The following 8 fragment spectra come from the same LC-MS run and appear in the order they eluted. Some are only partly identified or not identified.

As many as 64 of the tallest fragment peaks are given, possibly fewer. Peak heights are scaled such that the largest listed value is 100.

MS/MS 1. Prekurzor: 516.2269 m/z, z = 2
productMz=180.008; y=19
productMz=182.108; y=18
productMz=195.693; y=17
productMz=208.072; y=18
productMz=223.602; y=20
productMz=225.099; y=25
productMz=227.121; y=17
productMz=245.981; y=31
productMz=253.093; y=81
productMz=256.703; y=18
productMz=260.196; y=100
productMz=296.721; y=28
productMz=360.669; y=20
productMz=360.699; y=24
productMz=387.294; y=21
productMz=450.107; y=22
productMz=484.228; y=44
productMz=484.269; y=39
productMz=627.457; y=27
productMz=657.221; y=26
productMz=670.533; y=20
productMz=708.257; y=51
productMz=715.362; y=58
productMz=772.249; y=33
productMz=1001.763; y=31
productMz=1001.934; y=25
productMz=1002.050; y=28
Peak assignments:
260.196,y2 +LK
253.093,b2 +DH
657.221,b5 +M[+15.9949]QE
772.249,b6 +D
715.362,y6-64
708.257,b6-64
225.099,a2
484.228,parent-64(2+)
Candidates, best first:
- DHM[+15.9949]QEDLK (prob. 35%)

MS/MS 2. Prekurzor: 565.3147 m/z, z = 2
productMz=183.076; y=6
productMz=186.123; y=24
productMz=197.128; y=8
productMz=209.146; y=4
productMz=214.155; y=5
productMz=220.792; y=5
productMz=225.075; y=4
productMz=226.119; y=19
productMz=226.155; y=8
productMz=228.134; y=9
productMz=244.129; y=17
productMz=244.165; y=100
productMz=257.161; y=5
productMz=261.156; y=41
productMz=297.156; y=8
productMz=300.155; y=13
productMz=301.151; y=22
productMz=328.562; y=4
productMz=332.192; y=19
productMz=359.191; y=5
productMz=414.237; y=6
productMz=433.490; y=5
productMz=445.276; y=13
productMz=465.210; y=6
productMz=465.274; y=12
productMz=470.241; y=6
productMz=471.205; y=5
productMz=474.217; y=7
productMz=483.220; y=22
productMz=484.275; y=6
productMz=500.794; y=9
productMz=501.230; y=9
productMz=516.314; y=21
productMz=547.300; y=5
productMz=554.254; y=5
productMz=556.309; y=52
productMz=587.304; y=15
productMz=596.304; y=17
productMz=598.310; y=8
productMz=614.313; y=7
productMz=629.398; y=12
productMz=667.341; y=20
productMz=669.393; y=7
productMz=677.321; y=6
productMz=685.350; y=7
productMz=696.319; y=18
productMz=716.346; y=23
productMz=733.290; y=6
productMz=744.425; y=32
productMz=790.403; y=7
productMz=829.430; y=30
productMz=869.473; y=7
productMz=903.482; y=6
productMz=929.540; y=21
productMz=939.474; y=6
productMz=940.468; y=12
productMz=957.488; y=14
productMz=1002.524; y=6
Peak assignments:
261.156,y2 +NK
332.192,y3 +A
445.276,y4 +L
516.314,y5 +A
629.398,y6 +I
744.425,y7 +D
929.540,y9 +GK
465.274,y9(2+)
500.794,y10(2+) +A
501.230,b5
614.313,b6 +I
685.350,b7 +A
869.473,b9 +LA
244.129,y2-17
183.076,b2-18
483.220,b5-18
596.304,b6-18
667.341,b7-18
556.309,parent-18(2+)
186.123,internal-GK
257.161,internal-AGK
300.155,internal-DIA
301.151,internal-GKD
414.237,internal-GKDI
Candidates, best first:
- EAGKDIALANK (prob. 99%)
Precursor error: +0.8 ppm
Explained intensity: 52%
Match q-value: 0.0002
Taxon: Chlorobaculum tepidum
Peptide ends: one end was not made by the enzyme
Residues whose order the peaks leave open: G3-K4, N10-K11

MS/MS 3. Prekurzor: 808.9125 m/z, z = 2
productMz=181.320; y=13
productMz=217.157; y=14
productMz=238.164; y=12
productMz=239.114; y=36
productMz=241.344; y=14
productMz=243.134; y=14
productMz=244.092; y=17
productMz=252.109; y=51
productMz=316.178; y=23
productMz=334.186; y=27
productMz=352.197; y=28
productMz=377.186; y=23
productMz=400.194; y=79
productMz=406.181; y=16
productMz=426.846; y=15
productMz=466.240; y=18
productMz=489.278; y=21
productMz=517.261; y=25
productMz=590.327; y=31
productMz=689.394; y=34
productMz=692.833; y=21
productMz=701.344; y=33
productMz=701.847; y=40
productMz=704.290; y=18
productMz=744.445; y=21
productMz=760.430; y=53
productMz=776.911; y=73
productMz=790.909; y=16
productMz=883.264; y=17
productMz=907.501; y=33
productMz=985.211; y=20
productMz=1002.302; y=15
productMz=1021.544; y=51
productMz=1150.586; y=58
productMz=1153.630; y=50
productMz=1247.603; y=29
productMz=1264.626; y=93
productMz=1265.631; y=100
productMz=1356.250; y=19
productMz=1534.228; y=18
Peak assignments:
489.278,y5
590.327,y6 +T
689.394,y7 +V
760.430,y8 +A
907.501,y9 +F
1021.544,y10 +N
1150.586,y11 +E
1264.626,y12 +N
701.344,y13(2+) +H
352.197,b3 +ITH
466.240,b4 +N
1247.603,y12-17
692.833,y13-17(2+)
334.186,b3-18
239.114,internal-TH
244.092,internal-NE
252.109,internal-HN
701.847,y13(2+)+i
1265.631,y12+i
Candidates, best first:
- ITHNENFAVTGSGIR isolated at M+1 (prob. 99%)
Explained intensity: 60%
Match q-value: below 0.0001
Taxon: Chlorobaculum tepidum
Residues whose order the peaks leave open: I1-T2, G11-R15

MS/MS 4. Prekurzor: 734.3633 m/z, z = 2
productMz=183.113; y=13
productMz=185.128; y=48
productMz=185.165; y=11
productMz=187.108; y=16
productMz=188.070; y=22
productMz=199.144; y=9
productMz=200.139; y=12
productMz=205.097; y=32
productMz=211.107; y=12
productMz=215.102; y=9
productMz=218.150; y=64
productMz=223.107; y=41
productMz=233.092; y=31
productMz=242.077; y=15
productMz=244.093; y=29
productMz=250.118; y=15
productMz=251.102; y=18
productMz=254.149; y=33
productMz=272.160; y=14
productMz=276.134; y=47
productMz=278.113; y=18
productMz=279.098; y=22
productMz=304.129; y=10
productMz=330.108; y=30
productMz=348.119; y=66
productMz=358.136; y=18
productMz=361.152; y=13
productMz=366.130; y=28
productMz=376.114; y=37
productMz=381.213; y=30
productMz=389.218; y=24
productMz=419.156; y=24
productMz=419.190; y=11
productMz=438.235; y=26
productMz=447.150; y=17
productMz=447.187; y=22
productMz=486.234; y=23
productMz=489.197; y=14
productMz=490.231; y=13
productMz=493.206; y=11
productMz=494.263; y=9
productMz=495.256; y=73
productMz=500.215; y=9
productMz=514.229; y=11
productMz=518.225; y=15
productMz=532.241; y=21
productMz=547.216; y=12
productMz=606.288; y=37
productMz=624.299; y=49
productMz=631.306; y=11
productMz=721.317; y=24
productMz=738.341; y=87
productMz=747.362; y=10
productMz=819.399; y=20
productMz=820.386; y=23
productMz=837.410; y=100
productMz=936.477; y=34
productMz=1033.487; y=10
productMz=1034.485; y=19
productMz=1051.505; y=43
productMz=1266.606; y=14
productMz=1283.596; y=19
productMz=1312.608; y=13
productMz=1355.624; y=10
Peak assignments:
218.150,y2 +AK
381.213,y3 +Y
438.235,y4 +G
495.256,y5 +G
624.299,y6 +E
738.341,y7 +N
837.410,y8 +V
936.477,y9 +V
1033.487,y10 +D[-18.0106]
1283.596,y12 +SY
185.128,b2 +LA
272.160,b3 +S
532.241,b5 +YD[-18.0106]
631.306,b6 +V
200.139,y2-18
606.288,y6-18
721.317,y7-17
819.399,y8-18
820.386,y8-17
254.149,b3-18
514.229,b5-18
199.144,internal-VV
223.107,internal-SY-28
233.092,internal-SY-18
244.093,internal-NE
251.102,internal-SY
278.113,internal-GGY
330.108,internal-SYD[-18.0106]-18
348.119,internal-SYD[-18.0106]
358.136,internal-NEGG
419.156,internal-ASYD[-18.0106]
447.187,internal-SYD[-18.0106]V
Candidates, best first:
- LASYD[-18.0106]VVNEGGYAK (prob. 40%)
- LAS[-18.0106]YDVVNEGGYAK (prob. 30%)
Same sequence; the site is what is uncertain.

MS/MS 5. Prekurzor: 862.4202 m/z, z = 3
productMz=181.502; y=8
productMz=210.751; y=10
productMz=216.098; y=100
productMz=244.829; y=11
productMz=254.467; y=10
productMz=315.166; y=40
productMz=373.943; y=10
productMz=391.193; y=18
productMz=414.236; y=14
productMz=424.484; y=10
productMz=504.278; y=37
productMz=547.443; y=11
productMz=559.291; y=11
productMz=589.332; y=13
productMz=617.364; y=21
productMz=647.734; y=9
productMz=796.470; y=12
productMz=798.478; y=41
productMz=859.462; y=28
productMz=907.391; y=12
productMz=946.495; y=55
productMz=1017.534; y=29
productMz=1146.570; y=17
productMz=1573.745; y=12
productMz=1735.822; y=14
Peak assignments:
391.193,y3 +SER
504.278,y4 +L
617.364,y5 +I
859.462,y7 +NQ
946.495,y8 +S
1017.534,y9 +A
1146.570,y10 +E
1735.822,y16
216.098,b2 +TN
315.166,b3 +V
414.236,b4 +V
Candidates, best first:
- TNVVIEGHTDNTGTEASNQILSER (prob. 90%)
Precursor error: +0.9 ppm
Explained intensity: 67%
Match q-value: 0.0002
Taxon: Chlorobaculum tepidum
Peptide ends: one end was not made by the enzyme
Residues whose order the peaks leave open: T1-N2, I5-H8, T9-T14, N18-Q19, S22-R24

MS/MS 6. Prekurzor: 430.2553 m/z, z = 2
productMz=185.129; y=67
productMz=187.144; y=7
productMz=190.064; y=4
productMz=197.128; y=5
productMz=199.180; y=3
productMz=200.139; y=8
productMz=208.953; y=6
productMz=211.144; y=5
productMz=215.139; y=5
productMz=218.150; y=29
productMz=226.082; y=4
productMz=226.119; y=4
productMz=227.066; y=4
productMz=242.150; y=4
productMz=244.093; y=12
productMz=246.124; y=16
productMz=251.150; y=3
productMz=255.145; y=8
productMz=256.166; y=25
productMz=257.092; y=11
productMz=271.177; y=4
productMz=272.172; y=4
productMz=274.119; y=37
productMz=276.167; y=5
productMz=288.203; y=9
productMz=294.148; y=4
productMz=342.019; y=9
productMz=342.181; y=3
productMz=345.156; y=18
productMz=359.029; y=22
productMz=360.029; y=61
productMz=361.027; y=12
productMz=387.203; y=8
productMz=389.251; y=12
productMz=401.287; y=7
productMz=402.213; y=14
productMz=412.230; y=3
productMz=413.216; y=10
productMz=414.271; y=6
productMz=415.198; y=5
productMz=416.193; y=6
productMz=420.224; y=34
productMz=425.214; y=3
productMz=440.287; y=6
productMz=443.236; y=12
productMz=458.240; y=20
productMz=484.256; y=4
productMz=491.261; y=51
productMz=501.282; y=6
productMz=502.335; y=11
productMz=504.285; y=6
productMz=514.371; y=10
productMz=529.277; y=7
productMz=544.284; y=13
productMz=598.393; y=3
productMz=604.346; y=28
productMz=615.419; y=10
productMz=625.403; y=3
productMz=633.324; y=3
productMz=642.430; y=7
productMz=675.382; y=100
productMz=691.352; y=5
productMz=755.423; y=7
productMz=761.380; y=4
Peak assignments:
218.150,y2 +AK
420.224,y3 +W[+15.9949]
491.261,y4 +A
604.346,y5 +L
675.382,y6 +A
185.129,b2 +AI
256.166,b3 +A
440.287,b5 +LA
200.139,y2-18
402.213,y3-18
246.124,internal-AW[+15.9949]-28
274.119,internal-AW[+15.9949]
345.156,internal-AW[+15.9949]A
387.203,internal-LAW[+15.9949]
458.240,internal-ALAW[+15.9949]
Candidates, best first:
- AIALAW[+15.9949]AK (prob. 90%)
Precursor error: -0.3 ppm
Explained intensity: 55%
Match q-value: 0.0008
Taxon: Chlorobaculum tepidum
Residues whose order the peaks leave open: A1-I2, A7-K8

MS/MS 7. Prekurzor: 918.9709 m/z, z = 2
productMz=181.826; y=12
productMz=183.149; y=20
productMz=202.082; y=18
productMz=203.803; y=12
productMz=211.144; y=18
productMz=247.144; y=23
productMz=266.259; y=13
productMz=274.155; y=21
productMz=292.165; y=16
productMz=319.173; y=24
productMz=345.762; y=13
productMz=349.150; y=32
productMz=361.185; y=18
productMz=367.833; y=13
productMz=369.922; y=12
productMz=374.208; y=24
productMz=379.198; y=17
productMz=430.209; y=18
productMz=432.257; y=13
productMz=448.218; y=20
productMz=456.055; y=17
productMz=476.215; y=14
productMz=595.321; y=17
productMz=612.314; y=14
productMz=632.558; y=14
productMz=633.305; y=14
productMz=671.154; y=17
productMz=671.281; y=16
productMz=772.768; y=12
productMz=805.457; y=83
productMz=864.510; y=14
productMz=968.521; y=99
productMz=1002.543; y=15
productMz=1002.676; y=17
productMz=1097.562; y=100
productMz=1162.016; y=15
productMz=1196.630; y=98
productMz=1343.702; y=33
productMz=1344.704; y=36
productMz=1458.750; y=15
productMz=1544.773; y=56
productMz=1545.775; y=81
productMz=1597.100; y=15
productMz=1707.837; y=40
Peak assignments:
319.173,y3 +GSR
432.257,y4 +I
595.321,y5 +Y
805.457,y7 +PI
968.521,y8 +Y
1097.562,y9 +E
1196.630,y10 +V
1343.702,y11 +F
1544.773,y13 +SN
1707.837,y14 +Y
292.165,b2 +KY
379.198,b3 +S
274.155,b2-18
361.185,b3-18
476.215,b4-17
612.314,b10-18(2+)
183.149,internal-PI-28
202.082,internal-SN
211.144,internal-PI
247.144,internal-FV
349.150,internal-SNF
374.208,internal-YPI
448.218,internal-SNFV
1344.704,y11+i
1545.775,y13+i
Candidates, best first:
- KYSNFVEYPIYIGSR isolated at M+1 (prob. 99%)
Explained intensity: 77%
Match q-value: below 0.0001
Taxon: Chlorobaculum tepidum
Residues whose order the peaks leave open: P9-I10, G13-R15

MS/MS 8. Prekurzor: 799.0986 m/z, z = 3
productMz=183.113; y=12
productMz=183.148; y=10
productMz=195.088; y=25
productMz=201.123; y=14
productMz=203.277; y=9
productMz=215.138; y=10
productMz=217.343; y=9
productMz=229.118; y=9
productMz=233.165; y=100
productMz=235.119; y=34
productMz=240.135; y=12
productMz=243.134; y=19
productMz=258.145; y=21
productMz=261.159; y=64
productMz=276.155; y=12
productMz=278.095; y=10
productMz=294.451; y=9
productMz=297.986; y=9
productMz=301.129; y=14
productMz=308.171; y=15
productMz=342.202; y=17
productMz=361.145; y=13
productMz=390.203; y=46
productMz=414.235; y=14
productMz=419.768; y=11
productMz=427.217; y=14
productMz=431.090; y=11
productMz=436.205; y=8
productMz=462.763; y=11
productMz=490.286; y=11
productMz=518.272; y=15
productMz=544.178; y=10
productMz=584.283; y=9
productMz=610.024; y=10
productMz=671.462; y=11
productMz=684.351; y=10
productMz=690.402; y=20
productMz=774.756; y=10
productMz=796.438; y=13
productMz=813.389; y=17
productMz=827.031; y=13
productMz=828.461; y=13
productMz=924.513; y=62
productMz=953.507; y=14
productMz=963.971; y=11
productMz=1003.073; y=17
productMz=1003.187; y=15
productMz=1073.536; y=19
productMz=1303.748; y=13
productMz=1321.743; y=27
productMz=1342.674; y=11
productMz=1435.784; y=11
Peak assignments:
276.155,y2 +EK
490.286,y4 +TI
690.402,y6 +TV
414.235,y7(2+) +H
924.513,y8 +P
462.763,y8(2+)
1321.743,y12
1435.784,y13 +N
953.507,y17(2+)
261.159,b2 +FL
390.203,b3 +E
796.438,b7
1073.536,b9 +YN
1342.674,b12 +PTA
258.145,y2-18
1303.748,y12-18
233.165,a2
183.113,internal-TV-18
195.088,internal-GH
201.123,internal-TV
215.138,internal-TI
229.118,internal-EV
235.119,internal-PH
243.134,internal-LE
301.129,internal-HY
308.171,internal-LGH
342.202,internal-LEV
Candidates, best first:
- FLEVLGHYNPTAKPHTVTIEK isolated at M+1 (prob. 99%)
Explained intensity: 69%
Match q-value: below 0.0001
Taxon: Chlorobaculum tepidum
Residues whose order the peaks leave open: F1-L2, L5-H7, P10-A12, T16-V17, T18-I19, E20-K21

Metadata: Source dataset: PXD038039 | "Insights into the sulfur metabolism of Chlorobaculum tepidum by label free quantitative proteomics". The sample derives from Chlorobaculum tepidum TLS. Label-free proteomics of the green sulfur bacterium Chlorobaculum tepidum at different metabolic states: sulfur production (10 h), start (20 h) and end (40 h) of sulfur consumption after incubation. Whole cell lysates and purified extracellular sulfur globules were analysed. Conditions of this sample: material: whole cell lysate; time: 40 hours post incubation. Enzyme used for proteolysis: trypsin. Precursors were fragmented using HCD.